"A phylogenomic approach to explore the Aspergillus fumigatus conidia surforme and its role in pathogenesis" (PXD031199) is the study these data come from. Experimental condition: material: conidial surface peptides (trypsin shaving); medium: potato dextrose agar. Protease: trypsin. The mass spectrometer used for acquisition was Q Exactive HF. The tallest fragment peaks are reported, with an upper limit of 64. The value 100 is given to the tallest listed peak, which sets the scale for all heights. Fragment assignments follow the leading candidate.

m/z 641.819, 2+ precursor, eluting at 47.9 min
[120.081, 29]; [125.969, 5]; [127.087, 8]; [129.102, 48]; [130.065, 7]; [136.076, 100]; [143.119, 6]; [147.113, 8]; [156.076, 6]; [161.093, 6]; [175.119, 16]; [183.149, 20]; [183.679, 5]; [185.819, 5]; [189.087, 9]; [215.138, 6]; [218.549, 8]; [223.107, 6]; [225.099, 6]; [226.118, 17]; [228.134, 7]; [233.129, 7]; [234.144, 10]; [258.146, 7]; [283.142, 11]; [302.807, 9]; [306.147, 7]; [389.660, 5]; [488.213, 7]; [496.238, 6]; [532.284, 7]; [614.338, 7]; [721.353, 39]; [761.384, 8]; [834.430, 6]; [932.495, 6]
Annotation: F immonium 120.081; y1-H2O 129.102; Y immonium 136.076; y1 147.113; a2 161.093; b2 189.087; int. PQ 226.118; y2 234.144; int. PQFD 488.213; y4 496.238; y6 721.353; y7 834.430
Putative IDs:
- TSYPLPQFDSK (confidence 99%)
Modifications: none | Intensity explained: 61% | Bond coverage: 6 of 10 | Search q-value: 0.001 | Observed mass: 1281.623 Da